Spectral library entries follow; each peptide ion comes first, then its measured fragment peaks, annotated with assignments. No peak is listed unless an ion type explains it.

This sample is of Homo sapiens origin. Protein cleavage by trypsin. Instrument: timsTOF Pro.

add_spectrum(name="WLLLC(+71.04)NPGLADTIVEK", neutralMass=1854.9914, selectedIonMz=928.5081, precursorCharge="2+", msms=[(272.178, 20.7, "a2"), (300.172, 22.7, "b2"), (375.224, 8.3, "y3"), (401.221, 3.9, "internal-LLC(+71.04)"), (413.255, 39.7, "b3"), (498.344, 6.8, "a4"), (526.339, 19.2, "b4"), (589.357, 8.5, "y5"), (672.389, 11.8, "a5"), (700.384, 12.6, "b5"), (704.380, 10.7, "y6"), (775.419, 18.0, "y7"), (797.407, 10.2, "b6-NH3"), (814.426, 14.6, "b6"), (945.519, 4.2, "y9"), (1024.573, 3.6, "y10-H2O"), (1042.575, 79.4, "y10"), (1081.583, 5.2, "b9"), (1156.620, 39.7, "y11"), (1330.660, 42.8, "y12"), (1443.747, 29.2, "y13"), (1539.812, 3.6, "y14-NH3"), (1556.837, 38.2, "y14"), (1855.999, 100.0, "p")])
Reliability: 0.99